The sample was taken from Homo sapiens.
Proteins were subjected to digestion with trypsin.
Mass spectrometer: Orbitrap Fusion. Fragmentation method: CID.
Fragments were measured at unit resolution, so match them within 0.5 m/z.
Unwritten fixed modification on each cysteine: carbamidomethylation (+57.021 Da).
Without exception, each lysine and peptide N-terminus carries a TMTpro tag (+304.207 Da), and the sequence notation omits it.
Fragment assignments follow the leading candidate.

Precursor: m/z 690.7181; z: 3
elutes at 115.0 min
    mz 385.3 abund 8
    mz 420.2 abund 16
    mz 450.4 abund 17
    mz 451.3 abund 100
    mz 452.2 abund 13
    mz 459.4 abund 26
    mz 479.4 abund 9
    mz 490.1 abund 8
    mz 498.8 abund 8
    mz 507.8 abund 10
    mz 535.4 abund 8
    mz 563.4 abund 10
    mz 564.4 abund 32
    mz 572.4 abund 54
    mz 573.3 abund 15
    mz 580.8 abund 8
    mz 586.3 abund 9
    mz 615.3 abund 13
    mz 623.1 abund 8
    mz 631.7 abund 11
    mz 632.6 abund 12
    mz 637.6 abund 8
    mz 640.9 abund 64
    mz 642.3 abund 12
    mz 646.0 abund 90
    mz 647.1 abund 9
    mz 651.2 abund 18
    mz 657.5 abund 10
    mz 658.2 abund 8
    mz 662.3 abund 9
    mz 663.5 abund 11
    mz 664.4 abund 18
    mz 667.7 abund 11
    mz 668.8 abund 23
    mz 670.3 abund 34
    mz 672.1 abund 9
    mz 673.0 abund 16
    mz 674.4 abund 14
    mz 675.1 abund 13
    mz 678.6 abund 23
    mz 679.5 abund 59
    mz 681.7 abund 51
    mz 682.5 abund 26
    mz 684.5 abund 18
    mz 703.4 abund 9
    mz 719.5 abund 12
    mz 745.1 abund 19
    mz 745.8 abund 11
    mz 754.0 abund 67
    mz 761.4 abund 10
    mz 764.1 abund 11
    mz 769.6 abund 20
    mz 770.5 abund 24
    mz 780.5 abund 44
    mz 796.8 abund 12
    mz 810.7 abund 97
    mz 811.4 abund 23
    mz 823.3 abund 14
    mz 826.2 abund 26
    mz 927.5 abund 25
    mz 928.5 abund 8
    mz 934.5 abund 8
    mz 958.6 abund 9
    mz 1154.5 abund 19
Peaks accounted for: 385.3 (b4^2) | 420.2 (b1) | 451.3 (y1) | 452.2 (y1 M+1) | 479.4 (b6^2) | 498.8 (b7-H2O^2) | 507.8 (b7^2) | 563.4 (b8-H2O^2) | 564.4 (y2) | 572.4 (b8^2) | 646.0 (b9^2) | 670.3 (b3) | 679.5 (y3) | 754.0 (b11^2) | 769.6 (y11^2 or b4) | 780.5 (y4) | 810.7 (b12^2) | 826.2 (y12^2) | 927.5 (y5) | 928.5 (y5 M+1)
Possible sequences:
1. DLHVSTGEFTDLK, 99%
Calculated monoisotopic mass: 2069.1290 Da
Intensity explained: 52%
Bond coverage: 10 of 12
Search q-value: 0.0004
Taxon: Homo sapiens